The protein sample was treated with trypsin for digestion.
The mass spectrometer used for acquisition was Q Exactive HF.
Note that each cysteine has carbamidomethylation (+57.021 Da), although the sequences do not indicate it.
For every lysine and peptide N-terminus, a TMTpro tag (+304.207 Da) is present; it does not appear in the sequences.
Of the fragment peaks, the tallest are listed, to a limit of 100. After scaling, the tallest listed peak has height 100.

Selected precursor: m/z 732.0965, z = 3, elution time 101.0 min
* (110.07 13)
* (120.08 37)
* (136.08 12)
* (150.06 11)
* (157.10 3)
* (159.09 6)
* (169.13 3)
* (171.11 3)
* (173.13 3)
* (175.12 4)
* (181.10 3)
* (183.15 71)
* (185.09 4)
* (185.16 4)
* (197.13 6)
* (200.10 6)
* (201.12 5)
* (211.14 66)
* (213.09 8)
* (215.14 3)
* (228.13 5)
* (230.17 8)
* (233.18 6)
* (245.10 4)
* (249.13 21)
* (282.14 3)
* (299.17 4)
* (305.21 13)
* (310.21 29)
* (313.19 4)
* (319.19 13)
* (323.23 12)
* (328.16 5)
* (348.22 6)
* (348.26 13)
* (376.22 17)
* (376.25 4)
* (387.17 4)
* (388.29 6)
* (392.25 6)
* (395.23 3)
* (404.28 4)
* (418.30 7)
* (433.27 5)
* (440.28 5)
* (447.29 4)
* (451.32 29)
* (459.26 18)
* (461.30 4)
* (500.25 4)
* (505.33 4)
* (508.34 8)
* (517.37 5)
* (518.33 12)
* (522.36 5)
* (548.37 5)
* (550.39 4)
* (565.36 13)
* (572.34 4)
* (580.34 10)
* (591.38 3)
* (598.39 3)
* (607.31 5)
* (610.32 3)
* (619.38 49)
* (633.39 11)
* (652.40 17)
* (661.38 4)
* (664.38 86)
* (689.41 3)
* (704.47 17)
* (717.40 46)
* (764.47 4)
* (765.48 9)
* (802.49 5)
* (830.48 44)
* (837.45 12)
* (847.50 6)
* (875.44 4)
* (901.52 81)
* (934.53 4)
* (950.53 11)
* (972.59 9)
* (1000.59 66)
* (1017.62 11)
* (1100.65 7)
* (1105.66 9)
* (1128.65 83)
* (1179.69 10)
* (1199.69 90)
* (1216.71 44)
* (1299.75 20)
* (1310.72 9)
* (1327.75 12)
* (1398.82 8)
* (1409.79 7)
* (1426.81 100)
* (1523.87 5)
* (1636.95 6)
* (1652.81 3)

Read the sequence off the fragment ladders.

A precursor at m/z 732.0965 with charge 3+ means a neutral mass of 2193.268 Da.

y ladder as read from the C-terminus, with water plus a proton (19.018) as the base:
y1 150.06: +131.04 = M
y2 249.13: +99.07 = V
y4 459.26: +210.13 = maybe L/I + P; order not shown
How far from the last y ion to MH+? 1735.01 = residues left unassigned

b-ion series, N-terminus onward, starting at 1.007 (a proton):
b 433.27: +432.26 = maybe Q, or A + G, after taking off the terminal +304.21; order not shown
b 580.34: +147.07 = F
b 717.40: +137.06 = H
b 830.48: +113.08 = L/I
b 901.52: +71.04 = A
b 1000.59: +99.07 = V
b 1128.65: +128.06 = Q
b 1199.69: +71.04 = A
b 1327.75: +128.06 = Q
b 1426.81: +99.06 = V
b 1523.87: +97.06 = P
b 1636.95: +113.08 = L/I

b 1636.95 plus y 459.26 differs from the neutral mass plus two protons by 99.07 = V

These steps get as far as <gap 432.26>FHLAVQAQVPLV<gap 210.13>VM, leaving the gaps open. Read L as L or I.

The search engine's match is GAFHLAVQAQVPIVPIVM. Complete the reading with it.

The gap of 432.26 is [+304.2071]-GA, calculated 432.266.
The gap of 210.13 is PI, calculated 210.137.
Calculated mass 2193.267 Da; observed 2193.268 Da.

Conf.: 0.99
Identified fragments:
  150.06 y1 +M
  249.13 y2 +V
  459.26 y4 +PI
  433.27 b2 +GA
  580.34 b3 +F
  717.40 b4 +H
  830.48 b5 +L
  901.52 b6 +A
  1000.59 b7 +V
  1128.65 b8 +Q
  1199.69 b9 +A
  1327.75 b10 +Q
  664.38 b10++
  1426.81 b11 +V
  1523.87 b12 +P
  1636.95 b13 +I
  1310.72 b10-NH3
  1409.79 b11-NH3
  689.41 a4
  802.49 a5
  972.59 a7
  1100.65 a8
  1299.75 a10
  1398.82 a11
  169.13 int VP-CO
  171.11 int AV
  183.15 int PI-CO
  197.13 int VP
  200.10 int QA
  211.14 int PI
  228.13 int VQ
  299.17 int AVQ
  310.21 int VPI
  328.16 int QAQ
  110.07 imm H
  120.08 imm F
  305.21 whole tag